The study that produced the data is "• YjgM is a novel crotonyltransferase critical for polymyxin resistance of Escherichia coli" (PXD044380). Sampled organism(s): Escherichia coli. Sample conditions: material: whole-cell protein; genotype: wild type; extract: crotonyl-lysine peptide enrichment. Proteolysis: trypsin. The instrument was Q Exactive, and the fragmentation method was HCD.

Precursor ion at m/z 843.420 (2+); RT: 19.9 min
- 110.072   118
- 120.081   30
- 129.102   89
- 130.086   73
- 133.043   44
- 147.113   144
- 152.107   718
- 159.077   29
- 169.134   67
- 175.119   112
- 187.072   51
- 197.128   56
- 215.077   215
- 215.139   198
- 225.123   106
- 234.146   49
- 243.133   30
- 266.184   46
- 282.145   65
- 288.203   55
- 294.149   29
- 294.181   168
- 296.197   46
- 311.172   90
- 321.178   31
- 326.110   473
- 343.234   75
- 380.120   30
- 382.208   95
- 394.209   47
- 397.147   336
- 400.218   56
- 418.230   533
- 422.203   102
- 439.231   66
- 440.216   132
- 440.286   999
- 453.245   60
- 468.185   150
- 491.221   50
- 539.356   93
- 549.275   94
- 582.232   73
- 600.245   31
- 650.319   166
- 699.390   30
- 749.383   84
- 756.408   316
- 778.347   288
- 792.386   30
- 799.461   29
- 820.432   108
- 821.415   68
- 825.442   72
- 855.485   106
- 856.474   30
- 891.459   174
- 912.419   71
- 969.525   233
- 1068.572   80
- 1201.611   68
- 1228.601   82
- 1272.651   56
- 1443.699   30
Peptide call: ELGGTC(+57.02)VNVGC(+57.02)VPK(+68.03)K [99%]
PTMs: carbamidomethylation on C6, carbamidomethylation on C11 and crotonylation on K14; Formula: C71H120N20O23S2; Theoretical neutral mass: 1684.8277 Da; Bonds covered: 11 of 14; From protein: Glutathione reductase (gor, P06715); Species: Escherichia coli; Residues the ladder does not order: E1-L2, G3-T5
Matched peaks:
129.102: y1-H2O+
130.086: y1-NH3+
133.043: C(cam) immonium
147.113: y1+
215.139: a2+
225.123: b2-H2O+
243.133: b2+
282.145: b3-H2O+
343.234: y2+
440.216: b5-H2O+
440.286: y3+
539.356: y4+
600.245: b6-H2O+
699.390: y5+
756.408: y6+
855.485: y7+
912.419: b9-H2O+
969.525: y8+
1068.572: y9+
1228.601: y10+
1443.699: y13+